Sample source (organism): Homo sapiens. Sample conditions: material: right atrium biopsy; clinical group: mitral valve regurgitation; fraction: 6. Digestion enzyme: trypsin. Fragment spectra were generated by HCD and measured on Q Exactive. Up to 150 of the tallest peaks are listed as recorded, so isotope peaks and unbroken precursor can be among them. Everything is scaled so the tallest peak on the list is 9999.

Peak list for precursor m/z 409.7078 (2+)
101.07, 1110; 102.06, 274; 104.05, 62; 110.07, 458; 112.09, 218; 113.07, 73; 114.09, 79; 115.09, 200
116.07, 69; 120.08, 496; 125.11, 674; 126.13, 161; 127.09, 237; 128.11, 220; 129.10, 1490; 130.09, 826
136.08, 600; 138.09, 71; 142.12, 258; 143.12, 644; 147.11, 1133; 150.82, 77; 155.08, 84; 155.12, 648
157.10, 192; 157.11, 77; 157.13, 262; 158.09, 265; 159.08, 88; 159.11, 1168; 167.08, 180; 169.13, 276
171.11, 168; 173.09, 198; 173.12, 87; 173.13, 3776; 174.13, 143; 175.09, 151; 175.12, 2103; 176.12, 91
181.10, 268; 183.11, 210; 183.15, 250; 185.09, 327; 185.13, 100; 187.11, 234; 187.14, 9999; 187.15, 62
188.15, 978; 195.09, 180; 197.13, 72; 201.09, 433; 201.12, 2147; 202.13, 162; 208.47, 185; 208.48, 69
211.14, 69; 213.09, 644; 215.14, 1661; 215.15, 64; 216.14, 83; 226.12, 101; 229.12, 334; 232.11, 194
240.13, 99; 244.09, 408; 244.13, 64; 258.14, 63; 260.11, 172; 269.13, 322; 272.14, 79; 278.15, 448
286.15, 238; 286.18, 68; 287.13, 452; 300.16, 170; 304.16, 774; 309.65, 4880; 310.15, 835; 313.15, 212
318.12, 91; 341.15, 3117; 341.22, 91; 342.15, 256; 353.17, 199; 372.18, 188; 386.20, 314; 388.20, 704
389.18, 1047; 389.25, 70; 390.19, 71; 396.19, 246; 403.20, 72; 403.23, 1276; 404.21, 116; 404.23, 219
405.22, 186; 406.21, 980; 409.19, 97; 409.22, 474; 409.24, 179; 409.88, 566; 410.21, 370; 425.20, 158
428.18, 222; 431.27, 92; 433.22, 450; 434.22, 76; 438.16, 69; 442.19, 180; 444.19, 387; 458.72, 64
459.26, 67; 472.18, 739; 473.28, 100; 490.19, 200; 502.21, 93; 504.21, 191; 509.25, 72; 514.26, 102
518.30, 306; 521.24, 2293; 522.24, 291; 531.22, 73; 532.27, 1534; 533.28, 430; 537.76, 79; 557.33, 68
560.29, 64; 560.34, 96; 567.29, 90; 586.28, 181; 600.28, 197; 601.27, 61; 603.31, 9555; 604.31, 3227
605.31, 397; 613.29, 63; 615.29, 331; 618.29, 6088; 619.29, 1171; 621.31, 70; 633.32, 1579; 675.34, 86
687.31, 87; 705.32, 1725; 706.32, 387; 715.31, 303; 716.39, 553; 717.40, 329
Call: LSPDQMK (0.99)
Chemical formula: C34H59N9O12S; Calculated monoisotopic mass: 817.4004 Da; Precursor error: +0.8 ppm; Matched intensity: 40%; Backbone bonds with an ion: 6 of 6; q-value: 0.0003; Residues whose order the peaks leave open: none
Interpreted peaks: y1+ = 147.11 | y2+ = 278.15 | y3+ = 406.21 | y4+ = 521.24 | y5+ = 618.29 | y5++ = 309.65 | y6+ = 705.32 | y6++ = 353.17 | b2+ = 201.12 | y1-H2O+ = 129.10 | y1-NH3+ = 130.09 | y3-H2O+ = 388.20 | y3-NH3+ = 389.18 | y4-NH3+ = 504.21 | y5-H2O+ = 600.28 | y5-NH3+ = 601.27 | y6-H2O+ = 687.31 | b2-H2O+ = 183.11 | a2+ = 173.13 | int(PDQ) = 341.15 | int(SPDQ) = 428.18 | int(PDQM) = 472.18 | imm. Q = 101.07 | imm. M = 104.05 | a2+ M+1 = 174.13 | b2+ M+1 = 202.13 | y5++ M+1 = 310.15 | int(PDQ) M+1 = 342.15 | y3-NH3+ M+1 = 390.19 | y4+ M+1 = 522.24 | y5+ M+1 = 619.29 | y6+ M+1 = 706.32